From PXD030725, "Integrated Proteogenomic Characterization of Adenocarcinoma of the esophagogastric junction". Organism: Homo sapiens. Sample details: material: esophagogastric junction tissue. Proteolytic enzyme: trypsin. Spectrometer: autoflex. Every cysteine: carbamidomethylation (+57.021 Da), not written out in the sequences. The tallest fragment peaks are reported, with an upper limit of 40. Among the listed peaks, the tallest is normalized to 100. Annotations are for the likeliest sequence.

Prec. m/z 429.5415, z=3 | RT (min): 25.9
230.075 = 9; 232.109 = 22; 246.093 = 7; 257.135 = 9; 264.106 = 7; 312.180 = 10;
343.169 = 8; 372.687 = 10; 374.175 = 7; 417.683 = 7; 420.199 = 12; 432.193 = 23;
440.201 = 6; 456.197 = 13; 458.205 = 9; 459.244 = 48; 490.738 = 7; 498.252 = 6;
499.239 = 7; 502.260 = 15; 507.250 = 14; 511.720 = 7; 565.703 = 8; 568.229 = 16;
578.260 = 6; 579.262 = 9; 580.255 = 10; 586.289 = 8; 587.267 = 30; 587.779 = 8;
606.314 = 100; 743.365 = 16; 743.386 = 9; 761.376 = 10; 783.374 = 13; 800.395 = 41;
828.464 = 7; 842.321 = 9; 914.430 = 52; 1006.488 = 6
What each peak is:
y2	312.180
internal NGHF	456.197
y3	459.244
y8^2+	507.250
y9^2+	587.267
y4	606.314
y5	743.365
y6-17	783.374
y6	800.395
y7	914.430
Peptide matches: {"LCVNGHFFHR": 0.99}
Elemental formula: C58H83N19O13S; Error: -8.7 ppm; Bond coverage: 8 of 9; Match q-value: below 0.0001; From protein: [F-actin]-monooxygenase MICAL1 (MICAL1, Q8TDZ2); Protein positions: 710-719; Organism: Homo sapiens; Precursor neutral mass: 1285.603 Da